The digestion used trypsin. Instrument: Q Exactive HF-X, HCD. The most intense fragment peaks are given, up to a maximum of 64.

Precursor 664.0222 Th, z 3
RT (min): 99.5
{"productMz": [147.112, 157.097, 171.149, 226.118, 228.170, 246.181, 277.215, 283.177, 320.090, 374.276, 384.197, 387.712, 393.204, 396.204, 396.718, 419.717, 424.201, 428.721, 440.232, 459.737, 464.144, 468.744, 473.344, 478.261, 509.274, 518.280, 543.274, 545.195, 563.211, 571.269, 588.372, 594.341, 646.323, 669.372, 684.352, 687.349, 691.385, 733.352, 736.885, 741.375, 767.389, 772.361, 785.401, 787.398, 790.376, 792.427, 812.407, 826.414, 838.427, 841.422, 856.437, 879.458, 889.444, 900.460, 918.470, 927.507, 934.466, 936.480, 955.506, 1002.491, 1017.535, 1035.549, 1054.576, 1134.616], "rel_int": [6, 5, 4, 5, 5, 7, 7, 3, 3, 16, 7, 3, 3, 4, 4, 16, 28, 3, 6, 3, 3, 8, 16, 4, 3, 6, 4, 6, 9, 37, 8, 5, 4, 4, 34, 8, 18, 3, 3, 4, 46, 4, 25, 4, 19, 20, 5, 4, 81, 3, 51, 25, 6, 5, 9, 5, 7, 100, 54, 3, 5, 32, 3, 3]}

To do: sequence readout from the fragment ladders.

For the precursor at m/z 664.0222 in charge state 3+, the neutral mass is 1989.045 Da.

y ladder (C-terminus first), start = water + proton (19.018):
y1 147.112: +128.094 = K
y2 246.181: +99.069 = V
y3 374.276: +128.095 = K
y4 473.344: +99.068 = V
y5 588.372: +115.028 = D
y6 691.385: +103.013 = C
y7 792.427: +101.042 = T
y8 879.458: +87.031 = S
y9 936.480: +57.022 = G
y10 1035.549: +99.069 = V
y11 1134.616: +99.067 = V
Last y ion to MH+: 855.44 = an unresolved gap

b series, N-terminal end first, starting from the mass of a proton (1.007):
b ion 424.201: +423.194 = an unresolved gap
b ion 571.269: +147.068 = F
b ion 684.352: +113.083 = L/I
b ion 785.401: +101.049 = T
b ion 856.437: +71.036 = A
b ion 955.506: +99.069 = V
b ion 1054.576: +99.070 = V

The steps fix (423.194 Da)FLTAVVGSTCDVKVK, where a mass stands for residues that they leave open. Leu and Ile weigh the same, so both are written L.

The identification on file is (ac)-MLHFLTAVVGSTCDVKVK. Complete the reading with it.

The gap of 423.194 is (ac)-MLH, calculated 423.194.
Its calculated mass is 1989.043 Da, and the precursor gives 1989.045.

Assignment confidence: 0.99
Assigned peaks:
| m/z | ion |
|---|---|
| 936.480 | y9 |
| 838.427 | b7-H2O |
| 955.506 | b8 |
| 856.437 | b7 |
| 767.389 | b6-H2O |
| 571.269 | b4 |
| 684.352 | b5 |
| 1035.549 | y10 |
| 424.201 | b3 |
| 785.401 | b6 |
| 879.458 | y8 |
| 792.427 | y7 |
| 691.385 | y6 |
| 473.344 | y4 |
| 374.276 | y3 |
| 419.717 | b7-H2O^2 |
| 918.470 | y9-H2O |
| 588.372 | y5 |
| 468.744 | y9^2 |
| 384.197 | b6-H2O^2 |
| 246.181 | y2 |
| 147.112 | y1 |
| 440.232 | y8^2 |
| 518.280 | y10^2 |
| 157.097 | VG internal |
| 228.170 | y2-H2O |
| 927.507 | a8 |
| 1017.535 | y10-H2O |
| 396.718 | y7^2 |
| 478.261 | b8^2 |
| 543.274 | a4 |
| 396.204 | a3 |
| 1054.576 | b9 |
| 428.721 | b7^2 |
| 320.090 | TCD internal |
| 459.737 | y9-H2O^2 |
| 509.274 | y10-H2O^2 |
| 393.204 | b6^2 |
| 1134.616 | y11 |
| 387.712 | y7-H2O^2 |